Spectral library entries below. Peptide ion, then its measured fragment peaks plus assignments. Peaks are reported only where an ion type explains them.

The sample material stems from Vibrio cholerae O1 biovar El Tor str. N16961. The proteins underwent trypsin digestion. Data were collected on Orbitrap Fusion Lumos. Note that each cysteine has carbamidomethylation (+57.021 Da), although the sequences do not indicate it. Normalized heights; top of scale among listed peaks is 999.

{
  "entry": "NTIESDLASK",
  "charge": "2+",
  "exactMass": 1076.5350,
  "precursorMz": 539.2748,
  "msms": [[129.103, 40, "y1-H2O"], [130.087, 20, "y1-NH3"], [147.113, 43, "y1"], [187.144, 129, "TI-CO internal"], [188.103, 386, "a2"], [197.129, 60, "TI-H2O internal"], [198.088, 173, "b2-H2O"], [199.072, 22, "b2-NH3"], [215.139, 63, "TI internal"], [216.098, 367, "b2"], [216.132, 29, "y2-H2O"], [225.124, 25, "IE-H2O internal"], [234.145, 154, "y2"], [243.134, 42, "IE internal"], [305.182, 152, "y3"], [311.172, 142, "b3-H2O"], [312.158, 27, "b3-NH3"], [316.151, 31, "SDL internal"], [329.183, 58, "b3"], [332.110, 40, "ESD internal"], [387.188, 29, "SDLA internal"], [418.267, 139, "y4"], [431.731, 18, "y8++"], [445.192, 49, "IESD internal"], [530.271, 112, "precursor-H2O++"], [533.293, 61, "y5"], [602.312, 15, "y6-H2O"], [620.326, 380, "y6"], [731.358, 188, "y7-H2O"], [749.368, 999, "y7"], [844.442, 33, "y8-H2O"], [862.453, 710, "y8"], [963.500, 37, "y9"]]
}
ID confidence: confident

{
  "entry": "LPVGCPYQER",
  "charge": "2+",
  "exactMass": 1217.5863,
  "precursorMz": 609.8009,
  "msms": [[133.043, 24, "imm(C(cam))"], [136.076, 26, "imm(Y)"], [158.092, 14, "y1-NH3"], [169.134, 284, "PV-CO internal"], [175.119, 111, "y1"], [183.149, 157, "a2"], [197.129, 127, "PV internal"], [211.144, 208, "b2"], [254.150, 68, "PVG internal"], [292.203, 14, "b3-H2O"], [304.162, 26, "y2"], [310.213, 38, "b3"], [317.130, 21, "VGC internal"], [346.674, 17, "y5++"], [367.235, 34, "b4"], [389.185, 14, "PYQ internal"], [414.180, 86, "PVGC internal"], [415.191, 13, "y3-NH3"], [426.689, 17, "y6++"], [432.220, 23, "y3"], [527.263, 21, "b5"], [553.259, 365, "y9++"], [595.286, 19, "y4"], [675.310, 40, "y5-NH3"], [692.337, 506, "y5"], [835.337, 11, "y6-NH3"], [852.367, 134, "y6"], [892.370, 19, "y7-NH3"], [909.388, 999, "y7"], [1008.458, 502, "y8"], [1088.488, 10, "y9-NH3"], [1105.508, 147, "y9"]]
}
ID confidence: confident

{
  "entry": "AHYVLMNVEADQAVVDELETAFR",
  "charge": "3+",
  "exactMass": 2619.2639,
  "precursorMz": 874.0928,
  "msms": [[120.081, 910, "imm(F)"], [136.076, 742, "imm(Y)"], [175.119, 452, "y1"], [315.130, 234, "ADQ internal"], [343.161, 304, "NVE internal"], [372.167, 256, "b3"], [494.271, 407, "y4"], [584.317, 272, "b5"], [623.312, 305, "y5"], [625.313, 239, "y11++"], [736.397, 284, "y6"], [829.409, 418, "b7"], [865.449, 409, "y7"], [928.475, 255, "b8"], [929.473, 272, "b8 M+1"], [980.468, 761, "y8"], [1057.509, 252, "b9"], [1079.534, 999, "y9"], [1178.601, 448, "y10"], [1206.611, 489, "y21++"], [1249.628, 265, "y11"]]
}
ID confidence: confident

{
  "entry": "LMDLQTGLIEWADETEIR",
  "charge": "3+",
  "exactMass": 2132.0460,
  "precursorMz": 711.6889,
  "msms": [[102.055, 117, "imm(E)"], [159.077, 76, "TG internal"], [159.092, 935, "imm(W)"], [175.119, 268, "y1"], [215.140, 133, "IE-CO internal"], [217.137, 172, "a2"], [243.133, 135, "IE internal"], [272.161, 70, "TGL internal"], [288.204, 296, "y2"], [360.159, 210, "b3"], [417.246, 105, "y3"], [518.295, 317, "y4"], [601.302, 78, "b5"], [629.328, 78, "y5-H2O"], [647.338, 358, "y5"], [759.375, 151, "b7"], [762.364, 999, "y6"], [833.401, 935, "y7"], [854.449, 84, "b8-H2O"], [872.455, 205, "b8"], [1001.492, 74, "y17-H2O++"], [1019.480, 631, "y8"], [1114.585, 69, "b10"], [1130.519, 105, "y9-H2O"], [1148.525, 377, "y9"], [1261.609, 79, "y10"]]
}
ID confidence: confident